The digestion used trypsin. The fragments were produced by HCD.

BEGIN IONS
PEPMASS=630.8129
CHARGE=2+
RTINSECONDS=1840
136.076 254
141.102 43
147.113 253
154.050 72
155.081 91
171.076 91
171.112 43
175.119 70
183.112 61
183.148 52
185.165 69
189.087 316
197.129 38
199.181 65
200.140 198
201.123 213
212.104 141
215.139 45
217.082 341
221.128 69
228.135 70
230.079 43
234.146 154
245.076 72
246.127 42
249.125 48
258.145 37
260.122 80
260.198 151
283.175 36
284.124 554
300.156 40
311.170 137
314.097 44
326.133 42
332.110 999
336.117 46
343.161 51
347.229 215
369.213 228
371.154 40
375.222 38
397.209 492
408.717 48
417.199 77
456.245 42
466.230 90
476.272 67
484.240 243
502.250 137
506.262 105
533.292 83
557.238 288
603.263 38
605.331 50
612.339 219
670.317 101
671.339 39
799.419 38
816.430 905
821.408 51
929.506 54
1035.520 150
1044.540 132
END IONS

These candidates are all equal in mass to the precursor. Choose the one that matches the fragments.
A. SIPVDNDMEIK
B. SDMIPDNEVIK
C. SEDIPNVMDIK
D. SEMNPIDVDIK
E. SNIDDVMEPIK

Best fit: C
Counting the matched b and y ions gives 3 for A, 2 for B, 11 for C, 5 for D and 2 for E.

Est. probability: 0.99
Interpreted peaks: 332.110 (b(3)+), 816.430 (y(7)+), 217.082 (b(2)+), 189.087 (a(2)+), 557.238 (PNVMD internal), 147.113 (y(1)+), 260.198 (y(2)+), 311.170 (PNV internal), 1044.540 (y(9)+), 506.262 (y(4)+), 929.506 (y(8)+), 605.331 (y(5)+), 408.717 (y(7)++), 314.097 (b(3)-H2O+), 375.222 (y(3)+)